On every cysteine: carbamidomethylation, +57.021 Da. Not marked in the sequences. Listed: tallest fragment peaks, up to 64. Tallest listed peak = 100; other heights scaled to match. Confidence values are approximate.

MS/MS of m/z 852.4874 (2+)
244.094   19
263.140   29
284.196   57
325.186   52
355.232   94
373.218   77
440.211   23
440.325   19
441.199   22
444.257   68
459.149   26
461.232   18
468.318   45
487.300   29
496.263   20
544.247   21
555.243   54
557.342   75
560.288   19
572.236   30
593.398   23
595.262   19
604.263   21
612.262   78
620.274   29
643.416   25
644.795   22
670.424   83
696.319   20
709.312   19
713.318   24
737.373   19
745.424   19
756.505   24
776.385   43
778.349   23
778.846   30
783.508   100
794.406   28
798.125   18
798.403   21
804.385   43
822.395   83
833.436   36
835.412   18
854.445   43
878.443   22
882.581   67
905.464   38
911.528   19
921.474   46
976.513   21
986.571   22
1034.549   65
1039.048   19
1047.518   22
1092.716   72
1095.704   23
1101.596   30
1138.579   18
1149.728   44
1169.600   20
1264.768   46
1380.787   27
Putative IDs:
#1 [Delta:H(2)C(2)]-LGQDDGPIVLILAPTR	probable, 85%
#2 anything else	unlikely, 15%
Mods: an acetaldehyde adduct on the N-terminus; Calculated mass: 1702.9618 Da; Error: -0.9 ppm; Explained intensity: 50%; Bonds covered: 11 of 15; Measured neutral mass: 1702.960 Da; Order not fixed by the main ion series: L1-Q3, P14-R16
Assigned peaks:
244.094   19 [QD internal]
263.140   29 [n/a]
284.196   57 [n/a]
325.186   52 [b3]
355.232   94 [n/a]
373.218   77 [y3]
440.211   23 [b4]
440.325   19 [n/a]
441.199   22 [n/a]
444.257   68 [y4]
459.149   26 [n/a]
461.232   18 [n/a]
468.318   45 [n/a]
487.300   29 [n/a]
496.263   20 [n/a]
544.247   21 [n/a]
555.243   54 [b5]
557.342   75 [y5]
560.288   19 [n/a]
572.236   30 [n/a]
593.398   23 [n/a]
595.262   19 [n/a]
604.263   21 [n/a]
612.262   78 [b6]
620.274   29 [n/a]
643.416   25 [n/a]
644.795   22 [n/a]
670.424   83 [y6]
696.319   20 [n/a]
709.312   19 [b7]
713.318   24 [n/a]
737.373   19 [n/a]
745.424   19 [y14-H2O 2+]
756.505   24 [n/a]
776.385   43 [n/a]
778.349   23 [n/a]
778.846   30 [n/a]
783.508   100 [y7]
794.406   28 [a8]
798.125   18 [n/a]
798.403   21 [n/a]
804.385   43 [b8-H2O]
822.395   83 [b8]
833.436   36 [n/a]
835.412   18 [n/a]
854.445   43 [n/a]
878.443   22 [n/a]
882.581   67 [y8]
905.464   38 [n/a]
911.528   19 [n/a]
921.474   46 [b9]
976.513   21 [n/a]
986.571   22 [n/a]
1034.549   65 [b10]
1039.048   19 [n/a]
1047.518   22 [n/a]
1092.716   72 [y10]
1095.704   23 [n/a]
1101.596   30 [n/a]
1138.579   18 [n/a]
1149.728   44 [y11]
1169.600   20 [n/a]
1264.768   46 [y12]
1380.787   27 [n/a]

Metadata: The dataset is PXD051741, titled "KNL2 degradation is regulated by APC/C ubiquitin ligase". Species of origin: Arabidopsis thaliana. Recorded for this sample: extract: IgG bead affinity purification, in-gel tryptic digest. enzyme=trypsin. Instrument of acquisition: maXis.